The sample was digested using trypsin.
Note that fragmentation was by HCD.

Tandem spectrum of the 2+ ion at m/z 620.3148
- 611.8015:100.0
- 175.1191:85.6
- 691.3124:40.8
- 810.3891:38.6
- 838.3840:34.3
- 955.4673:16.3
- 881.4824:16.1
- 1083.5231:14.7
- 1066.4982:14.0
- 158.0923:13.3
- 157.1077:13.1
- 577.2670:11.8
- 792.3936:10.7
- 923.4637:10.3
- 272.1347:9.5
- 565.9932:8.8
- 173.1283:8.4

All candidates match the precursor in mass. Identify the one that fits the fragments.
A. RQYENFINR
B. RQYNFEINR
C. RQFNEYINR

A: RQYENFINR. Matched b and y ions per candidate: 7 for A, 5 for B and 4 for C.

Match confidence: 99%
Peak assignments: 611.8015 [precursor-NH3^2]; 175.1191 [y1]; 691.3124 [b5]; 810.3891 [a6]; 838.3840 [b6]; 955.4673 [y7]; 1083.5231 [y8]; 1066.4982 [y8-NH3]; 158.0923 [y1-NH3]; 157.1077 [y1-H2O]; 577.2670 [b4]; 792.3936 [y6]; 272.1347 [y2-NH3]